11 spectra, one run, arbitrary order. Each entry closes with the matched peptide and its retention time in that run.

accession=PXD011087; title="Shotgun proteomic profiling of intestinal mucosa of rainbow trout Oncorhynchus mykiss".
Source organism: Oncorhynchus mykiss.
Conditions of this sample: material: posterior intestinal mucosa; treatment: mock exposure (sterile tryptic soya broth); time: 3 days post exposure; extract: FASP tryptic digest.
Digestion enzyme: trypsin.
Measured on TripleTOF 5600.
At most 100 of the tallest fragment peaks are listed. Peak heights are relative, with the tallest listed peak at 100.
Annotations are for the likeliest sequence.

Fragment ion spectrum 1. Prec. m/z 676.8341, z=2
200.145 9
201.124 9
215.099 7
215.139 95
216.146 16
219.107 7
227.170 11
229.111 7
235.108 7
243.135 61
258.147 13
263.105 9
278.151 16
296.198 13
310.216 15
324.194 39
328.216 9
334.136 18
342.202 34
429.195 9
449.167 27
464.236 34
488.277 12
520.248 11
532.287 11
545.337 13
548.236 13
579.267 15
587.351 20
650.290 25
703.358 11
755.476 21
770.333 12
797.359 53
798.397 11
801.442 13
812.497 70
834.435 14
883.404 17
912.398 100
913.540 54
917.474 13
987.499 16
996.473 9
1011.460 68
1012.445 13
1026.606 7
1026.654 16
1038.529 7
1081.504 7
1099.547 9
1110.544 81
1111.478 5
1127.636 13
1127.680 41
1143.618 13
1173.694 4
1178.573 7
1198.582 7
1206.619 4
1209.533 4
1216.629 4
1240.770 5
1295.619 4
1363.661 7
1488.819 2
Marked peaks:
ion	m/z
a2	215.139
b2	243.135
y2	278.151
b3-H2O	324.194
b3	342.202
internal-DFAD	449.167
y3	464.236
y4	579.267
y5	650.290
b6	703.358
y6	797.359
y7	912.398
y8	1011.460
y9	1110.544
Peptide candidates:
* EIVVDFADWMK	firm, 99%
Retention time: 74.2 min

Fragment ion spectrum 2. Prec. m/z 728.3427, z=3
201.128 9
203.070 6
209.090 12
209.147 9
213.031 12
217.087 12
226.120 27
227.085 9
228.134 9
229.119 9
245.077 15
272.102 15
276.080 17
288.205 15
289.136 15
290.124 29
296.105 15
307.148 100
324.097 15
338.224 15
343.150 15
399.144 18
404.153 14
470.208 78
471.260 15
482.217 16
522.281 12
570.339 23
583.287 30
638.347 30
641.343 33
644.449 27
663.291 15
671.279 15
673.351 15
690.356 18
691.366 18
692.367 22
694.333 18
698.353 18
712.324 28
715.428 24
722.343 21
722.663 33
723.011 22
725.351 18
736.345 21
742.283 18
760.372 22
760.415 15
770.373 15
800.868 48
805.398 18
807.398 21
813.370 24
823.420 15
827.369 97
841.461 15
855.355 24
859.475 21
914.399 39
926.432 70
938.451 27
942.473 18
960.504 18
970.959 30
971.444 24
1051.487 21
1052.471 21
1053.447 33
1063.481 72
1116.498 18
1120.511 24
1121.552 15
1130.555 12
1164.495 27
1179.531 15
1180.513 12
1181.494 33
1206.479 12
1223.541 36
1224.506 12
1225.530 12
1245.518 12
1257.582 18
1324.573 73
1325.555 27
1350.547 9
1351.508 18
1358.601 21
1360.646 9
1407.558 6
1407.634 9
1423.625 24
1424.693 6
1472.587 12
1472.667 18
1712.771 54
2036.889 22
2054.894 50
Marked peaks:
ion	m/z
b2-NH3	226.120
internal-NL	228.134
internal-LD	229.119
internal-DE	245.077
y2-H2O	289.136
y2	307.148
b3-H2O	338.224
internal-TC(+57.02)H	399.144
y3	470.208
b4	471.260
y4	583.287
y5-H2O	694.333
y5	712.324
p-H2O+++	722.343
p-NH3+++	722.663
b13++	736.345
b7	760.372
b14++	800.868
y13++	813.370
y6	827.369
y15++	914.399
y7	926.432
b9-H2O	942.473
b9	960.504
y16++	970.959
y8	1063.481
b10	1120.511
y9-NH3	1206.479
y9	1223.541
b11	1257.582
y10	1324.573
y11	1423.625
y14	1712.771
b17	2036.889
y17	2054.894
Peptide candidates:
* KNLDSTTVTC(+57.02)HVDEIYC(+57.02)K	firm, 99%
Retention time: 43.0 min

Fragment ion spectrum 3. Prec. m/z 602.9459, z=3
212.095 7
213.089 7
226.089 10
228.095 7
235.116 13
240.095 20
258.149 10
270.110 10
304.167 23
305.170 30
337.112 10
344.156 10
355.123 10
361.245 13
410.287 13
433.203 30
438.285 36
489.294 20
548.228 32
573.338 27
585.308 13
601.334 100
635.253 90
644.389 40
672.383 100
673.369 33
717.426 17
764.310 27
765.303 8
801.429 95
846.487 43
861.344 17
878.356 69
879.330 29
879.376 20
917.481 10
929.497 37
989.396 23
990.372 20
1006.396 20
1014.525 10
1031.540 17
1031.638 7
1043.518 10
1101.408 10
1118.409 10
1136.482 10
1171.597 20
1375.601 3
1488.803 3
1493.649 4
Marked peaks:
ion	m/z
y2	304.167
a4	410.287
y3	433.203
b4	438.285
y4	548.228
b5	601.334
y5	635.253
a6	644.389
b6	672.383
y6	764.310
b7	801.429
y7	878.356
b8	929.497
y8-NH3	989.396
y8	1006.396
b9	1043.518
y9-NH3	1118.409
Peptide candidates:
* RPLAYAEQNESDEER	firm, 99%
Retention time: 27.6 min

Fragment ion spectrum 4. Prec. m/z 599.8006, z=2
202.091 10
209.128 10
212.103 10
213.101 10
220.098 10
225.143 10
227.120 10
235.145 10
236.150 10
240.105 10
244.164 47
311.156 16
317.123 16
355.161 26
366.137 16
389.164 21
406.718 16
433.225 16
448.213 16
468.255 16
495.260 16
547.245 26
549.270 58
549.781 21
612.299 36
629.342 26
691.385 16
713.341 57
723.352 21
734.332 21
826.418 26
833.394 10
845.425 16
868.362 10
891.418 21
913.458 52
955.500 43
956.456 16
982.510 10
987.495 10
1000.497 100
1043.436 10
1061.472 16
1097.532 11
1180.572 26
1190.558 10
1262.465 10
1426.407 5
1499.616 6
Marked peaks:
ion	m/z
b4-H2O	355.161
y11++	549.270
y6	612.299
y7	713.341
y8	826.418
y9	913.458
y10	1000.497
y11	1097.532
Peptide candidates:
* TPSSLTSGSSFK	firm, 99%
Retention time: 34.0 min

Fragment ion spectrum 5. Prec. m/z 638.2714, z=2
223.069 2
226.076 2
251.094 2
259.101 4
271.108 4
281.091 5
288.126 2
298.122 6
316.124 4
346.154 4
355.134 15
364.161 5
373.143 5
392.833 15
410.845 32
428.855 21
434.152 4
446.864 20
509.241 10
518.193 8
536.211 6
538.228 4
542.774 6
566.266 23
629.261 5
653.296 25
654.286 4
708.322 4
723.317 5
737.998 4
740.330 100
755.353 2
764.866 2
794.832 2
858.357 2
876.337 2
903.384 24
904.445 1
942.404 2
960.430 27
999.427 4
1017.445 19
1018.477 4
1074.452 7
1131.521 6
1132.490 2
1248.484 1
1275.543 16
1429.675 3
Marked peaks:
ion	m/z
b4	259.101
b5	316.124
b6-H2O	355.134
b6	373.143
y5	509.241
b7-H2O	518.193
b7	536.211
y6	566.266
p-H2O++	629.261
y7	653.296
y8-NH3	723.317
y8	740.330
y9	903.384
y10-H2O	942.404
y10	960.430
y11-H2O	999.427
y11	1017.445
y12	1074.452
Peptide candidates:
* SGGGGGYSSGGGGYR	firm, 99%
Retention time: 19.7 min

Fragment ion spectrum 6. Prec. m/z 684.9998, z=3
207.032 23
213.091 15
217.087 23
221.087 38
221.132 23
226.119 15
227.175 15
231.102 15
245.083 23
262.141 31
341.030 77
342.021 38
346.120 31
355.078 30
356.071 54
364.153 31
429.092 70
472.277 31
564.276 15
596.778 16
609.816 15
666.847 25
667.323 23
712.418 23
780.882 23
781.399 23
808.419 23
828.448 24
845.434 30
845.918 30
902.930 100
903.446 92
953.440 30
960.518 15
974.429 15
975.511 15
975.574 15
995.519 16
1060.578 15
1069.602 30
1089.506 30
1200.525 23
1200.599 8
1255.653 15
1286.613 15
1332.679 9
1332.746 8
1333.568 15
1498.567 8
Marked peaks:
ion	m/z
a2	221.132
y2	262.141
b3	364.153
y4	472.277
y11++	666.847
y7	828.448
y14++	845.434
y15++	902.930
y16++	953.440
y8	975.511
y11	1332.679
Peptide candidates:
* FTDEEVDELFREAPIDK	firm, 99%
Retention time: 71.1 min

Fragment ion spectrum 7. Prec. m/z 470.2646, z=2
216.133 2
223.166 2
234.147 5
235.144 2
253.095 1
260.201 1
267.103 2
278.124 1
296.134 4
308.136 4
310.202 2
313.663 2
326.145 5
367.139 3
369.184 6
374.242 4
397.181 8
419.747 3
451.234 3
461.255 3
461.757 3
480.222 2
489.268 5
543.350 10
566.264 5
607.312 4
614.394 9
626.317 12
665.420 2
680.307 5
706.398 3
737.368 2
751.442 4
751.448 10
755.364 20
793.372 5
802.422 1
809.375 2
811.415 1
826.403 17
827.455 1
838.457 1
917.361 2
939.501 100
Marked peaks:
ion	m/z
y2-H2O	216.133
y2	234.147
internal-SHA-H2O	278.124
internal-SHA	296.134
b3-H2O	308.136
b3	326.145
b4	397.181
y8++	419.747
p-H2O++	461.255
p-NH3++	461.757
y5	543.350
b6	607.312
y6	614.394
b7	706.398
y7	751.448
Peptide candidates:
* TSHAPIVSK	firm, 99%
Retention time: 14.8 min

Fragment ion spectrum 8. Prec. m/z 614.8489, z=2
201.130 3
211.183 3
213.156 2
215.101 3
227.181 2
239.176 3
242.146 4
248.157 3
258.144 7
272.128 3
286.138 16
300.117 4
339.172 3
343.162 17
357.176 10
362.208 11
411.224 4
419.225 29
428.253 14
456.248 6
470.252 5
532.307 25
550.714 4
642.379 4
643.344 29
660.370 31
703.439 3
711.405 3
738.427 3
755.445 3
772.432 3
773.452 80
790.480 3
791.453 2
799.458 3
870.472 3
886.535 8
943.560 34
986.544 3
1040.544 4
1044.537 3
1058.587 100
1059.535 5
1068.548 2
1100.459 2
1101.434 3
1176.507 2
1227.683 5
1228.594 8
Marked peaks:
ion	m/z
y2	248.157
a3	258.144
b3	286.138
b4	343.162
y4	362.208
y5	419.225
a5	428.253
b5	456.248
y6	532.307
y7-NH3	643.344
y7	660.370
y8-H2O	755.445
y8	773.452
y9	886.535
y10	943.560
y11	1058.587
Peptide candidates:
* AVDGIIQLGGGTK	firm, 99%
Retention time: 50.4 min

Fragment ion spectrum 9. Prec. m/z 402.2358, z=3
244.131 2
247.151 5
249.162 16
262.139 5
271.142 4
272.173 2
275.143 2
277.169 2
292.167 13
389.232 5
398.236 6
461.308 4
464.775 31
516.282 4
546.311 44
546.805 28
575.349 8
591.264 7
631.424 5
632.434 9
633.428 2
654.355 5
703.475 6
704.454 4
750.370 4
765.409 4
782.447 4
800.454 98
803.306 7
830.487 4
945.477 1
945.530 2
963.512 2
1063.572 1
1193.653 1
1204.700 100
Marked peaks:
ion	m/z
y2-H2O	244.131
a2	249.162
y2	262.139
internal-YK	292.167
y8++	464.775
y9++	546.311
y5	575.349
y7-H2O	782.447
y7	800.454
b7	830.487
p	1204.700
Peptide candidates:
* LYKPQSLLDK	firm, 99%
Retention time: 41.5 min

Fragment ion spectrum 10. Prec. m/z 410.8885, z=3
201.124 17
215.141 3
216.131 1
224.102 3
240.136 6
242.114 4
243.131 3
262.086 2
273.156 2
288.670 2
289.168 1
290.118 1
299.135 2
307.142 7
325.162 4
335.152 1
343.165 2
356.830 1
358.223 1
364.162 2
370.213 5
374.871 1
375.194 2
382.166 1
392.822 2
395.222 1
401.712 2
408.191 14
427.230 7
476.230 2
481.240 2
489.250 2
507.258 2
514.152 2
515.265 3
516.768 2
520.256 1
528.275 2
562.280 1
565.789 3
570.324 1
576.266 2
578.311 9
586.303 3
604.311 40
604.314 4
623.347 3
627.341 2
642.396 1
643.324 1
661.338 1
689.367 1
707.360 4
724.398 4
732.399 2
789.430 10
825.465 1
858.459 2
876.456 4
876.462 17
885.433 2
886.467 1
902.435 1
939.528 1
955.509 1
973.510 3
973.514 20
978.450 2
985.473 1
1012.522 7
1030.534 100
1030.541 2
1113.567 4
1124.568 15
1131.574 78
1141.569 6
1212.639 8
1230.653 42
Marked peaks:
ion	m/z
b2	201.124
internal-GPS-H2O	224.102
b3-H2O	240.136
internal-GPS	242.114
internal-TC(+57.02)	262.086
internal-SGK	273.156
y2-NH3	290.118
internal-GPSG	299.135
y2	307.142
y7++	395.222
y3	408.191
b6-H2O	481.240
y4-H2O	489.250
y4	507.258
y5-H2O	586.303
y5	604.311
b7	627.341
b8-NH3	707.360
b8	724.398
y6	732.399
y7	789.430
y8-H2O	858.459
y8	876.462
y9-H2O	955.509
y9	973.514
y10-H2O	1012.522
y10	1030.534
y11-H2O	1113.567
y11	1131.574
p	1230.653
Peptide candidates:
* VTGPSGKPVTC(+57.02)K	firm, 99%
Retention time: 16.3 min

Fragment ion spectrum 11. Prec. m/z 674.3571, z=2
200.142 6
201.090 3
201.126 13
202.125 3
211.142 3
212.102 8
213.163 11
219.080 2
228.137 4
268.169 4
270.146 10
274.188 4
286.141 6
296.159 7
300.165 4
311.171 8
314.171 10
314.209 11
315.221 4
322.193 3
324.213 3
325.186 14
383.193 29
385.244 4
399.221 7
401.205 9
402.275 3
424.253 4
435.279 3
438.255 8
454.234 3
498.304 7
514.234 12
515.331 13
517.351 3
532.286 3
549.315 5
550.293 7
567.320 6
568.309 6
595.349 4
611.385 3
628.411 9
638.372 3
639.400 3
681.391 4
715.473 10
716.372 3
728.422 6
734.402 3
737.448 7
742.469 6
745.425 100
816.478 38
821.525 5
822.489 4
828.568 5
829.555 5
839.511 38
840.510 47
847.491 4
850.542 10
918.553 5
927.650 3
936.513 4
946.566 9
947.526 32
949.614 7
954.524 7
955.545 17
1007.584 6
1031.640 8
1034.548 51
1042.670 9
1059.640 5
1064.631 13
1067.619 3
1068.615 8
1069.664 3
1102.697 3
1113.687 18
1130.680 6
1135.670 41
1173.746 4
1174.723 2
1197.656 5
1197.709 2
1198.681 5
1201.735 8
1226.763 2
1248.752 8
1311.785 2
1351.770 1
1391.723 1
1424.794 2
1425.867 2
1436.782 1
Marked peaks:
ion	m/z
b2	201.090
internal-APV	268.169
b3-H2O	296.159
internal-PVN	311.171
b3	314.171
y2	322.193
b4-H2O	383.193
b4	401.205
y3	435.279
b5-H2O	514.234
y4-NH3	532.286
y4	549.315
y6-NH3	728.422
y6	745.425
y7	816.478
y8	947.526
y9	1034.548
Peptide candidates:
* (+42.01)-ASLSMAPVNIFR	firm, 99%
Probably co-isolated: SLLAPLNLEIDPNIQIVR/3 at m/z 673.39, with b2 201.126, y2 274.188, b3 314.209, b4 385.244, y4 515.331, y7 839.511, y9 1067.619
Retention time: 74.7 min